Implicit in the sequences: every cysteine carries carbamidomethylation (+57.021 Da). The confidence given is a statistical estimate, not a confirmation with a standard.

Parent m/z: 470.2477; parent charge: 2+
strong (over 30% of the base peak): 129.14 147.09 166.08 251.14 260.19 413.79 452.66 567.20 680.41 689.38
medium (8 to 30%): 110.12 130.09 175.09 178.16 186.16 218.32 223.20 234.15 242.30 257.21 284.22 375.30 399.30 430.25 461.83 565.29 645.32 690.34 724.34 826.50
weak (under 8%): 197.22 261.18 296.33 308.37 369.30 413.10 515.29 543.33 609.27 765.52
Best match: LHGQEDLK
Conf.: confident
Other possibilities: none
PTMs: none | Chemical formula: C40H66N12O14 | Theoretical neutral mass: 938.4821 Da | Precursor error: -1.4 ppm | Cleavages seen: 5 of 7 | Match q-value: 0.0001 | Precursor neutral mass: 938.481 Da | Residues the ladder does not order: G3-E5
Peak assignments:
110.12 imm. H
129.14 y1-H2O
147.09 y1
223.20 a2
234.15 b2-NH3
242.30 y2-H2O
251.14 b2
260.19 y2
375.30 y3
413.79 y7++
565.29 b5
680.41 b6
689.38 y6
690.34 y6 M+1
765.52 a7
826.50 y7

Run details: Sample conditions: organism: Salmonella enterica serovar Typhimurium; material: cells; medium: M9CA medium with glucose. The enzyme used for digestion was trypsin. MS used: Orbitrap Fusion Lumos. MS2 resolution: low (0.5 m/z tolerance).